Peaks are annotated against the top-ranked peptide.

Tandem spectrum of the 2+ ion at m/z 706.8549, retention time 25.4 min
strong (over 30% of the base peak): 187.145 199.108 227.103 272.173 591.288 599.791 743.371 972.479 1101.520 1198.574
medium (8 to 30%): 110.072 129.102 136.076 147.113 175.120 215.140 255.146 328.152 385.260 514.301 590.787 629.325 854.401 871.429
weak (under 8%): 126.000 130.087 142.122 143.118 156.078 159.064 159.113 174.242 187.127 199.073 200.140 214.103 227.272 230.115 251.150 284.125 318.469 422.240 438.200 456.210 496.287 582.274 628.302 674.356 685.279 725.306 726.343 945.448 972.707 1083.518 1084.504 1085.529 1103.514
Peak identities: [(175.120, "y1 +R"), (272.173, "y2 +P"), (385.260, "y3 +L"), (514.301, "y4 +E"), (629.325, "y5 +D"), (743.371, "y6 +N"), (871.429, "y7 +Q"), (972.479, "y8 +T"), (1101.520, "y9 +E"), (1198.574, "y10 +P"), (599.791, "y10^2"), (215.140, "b2 +TI"), (255.146, "y2-NH3"), (496.287, "y4-H2O"), (726.343, "y6-NH3"), (854.401, "y7-NH3"), (1083.518, "y9-H2O"), (1084.504, "y9-NH3"), (590.787, "y10-H2O^2"), (187.145, "a2"), (199.108, "internal PE-CO"), (227.103, "internal PE"), (230.115, "internal TQ"), (328.152, "internal PET"), (456.210, "internal PETQ"), (685.279, "internal PETQND"), (591.288, "y10-H2O^2 M+1")]
Candidate: TIPETQNDELPR
How sure: firm, 99%
Modified residues: none
Elemental formula: C59H97N17O23
Calculated mass: 1411.6943 Da
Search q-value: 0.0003
Protein match: Large subunit GTPase 1 homolog (Ns3, Q9W590)
Organism: Drosophila melanogaster
Precursor neutral mass: 1411.695 Da

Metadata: The sample is from Drosophila melanogaster. Sample details: strain: Schneider 2 (S2) cells; material: cultured cells; medium: Sf-900II serum-free medium. Protease: trypsin.